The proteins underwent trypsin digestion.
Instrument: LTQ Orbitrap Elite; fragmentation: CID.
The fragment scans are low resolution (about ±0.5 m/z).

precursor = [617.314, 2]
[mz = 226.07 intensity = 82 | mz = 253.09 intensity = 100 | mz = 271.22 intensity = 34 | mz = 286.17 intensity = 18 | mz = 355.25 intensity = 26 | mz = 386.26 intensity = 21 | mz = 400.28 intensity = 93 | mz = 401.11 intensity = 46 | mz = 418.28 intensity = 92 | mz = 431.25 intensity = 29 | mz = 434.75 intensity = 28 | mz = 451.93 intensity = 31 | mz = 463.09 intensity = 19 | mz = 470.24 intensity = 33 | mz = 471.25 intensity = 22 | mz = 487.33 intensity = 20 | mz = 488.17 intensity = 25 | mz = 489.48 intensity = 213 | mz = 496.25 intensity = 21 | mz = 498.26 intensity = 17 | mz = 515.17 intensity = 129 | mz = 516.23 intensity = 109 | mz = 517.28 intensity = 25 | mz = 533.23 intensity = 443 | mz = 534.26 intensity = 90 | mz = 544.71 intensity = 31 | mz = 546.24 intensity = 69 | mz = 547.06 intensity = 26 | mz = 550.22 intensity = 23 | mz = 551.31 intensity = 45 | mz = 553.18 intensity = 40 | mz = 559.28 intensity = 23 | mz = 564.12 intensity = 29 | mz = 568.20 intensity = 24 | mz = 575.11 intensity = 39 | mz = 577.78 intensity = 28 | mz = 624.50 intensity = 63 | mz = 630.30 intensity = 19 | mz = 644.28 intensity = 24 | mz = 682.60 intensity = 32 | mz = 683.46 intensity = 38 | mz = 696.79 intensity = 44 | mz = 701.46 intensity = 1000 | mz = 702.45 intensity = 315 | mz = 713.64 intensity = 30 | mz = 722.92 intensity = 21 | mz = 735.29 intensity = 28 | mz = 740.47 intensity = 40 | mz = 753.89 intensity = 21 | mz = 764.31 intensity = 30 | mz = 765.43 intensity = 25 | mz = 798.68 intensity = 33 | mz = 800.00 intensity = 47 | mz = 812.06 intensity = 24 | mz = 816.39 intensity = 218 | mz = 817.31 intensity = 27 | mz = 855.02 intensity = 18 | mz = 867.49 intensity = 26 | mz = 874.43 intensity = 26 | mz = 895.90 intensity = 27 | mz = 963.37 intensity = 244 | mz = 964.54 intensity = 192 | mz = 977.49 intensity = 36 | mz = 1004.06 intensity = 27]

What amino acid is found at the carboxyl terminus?
Arginine [R].

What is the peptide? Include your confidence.
[Formyl]-NKFDPSLTQR
Est. probability: 85%

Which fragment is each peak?
253.09 b2-H2O | 271.22 b2 | 286.17 y2-NH3 | 386.26 y3-H2O | 400.28 b3-H2O | 418.28 b3 | 515.17 b4-H2O | 533.23 b4 | 534.26 b4 isotope | 630.30 b5 | 683.46 y6-H2O | 701.46 y6 | 702.45 y6 isotope | 816.39 y7 | 817.31 y7 isotope | 963.37 y8 | 964.54 y8 isotope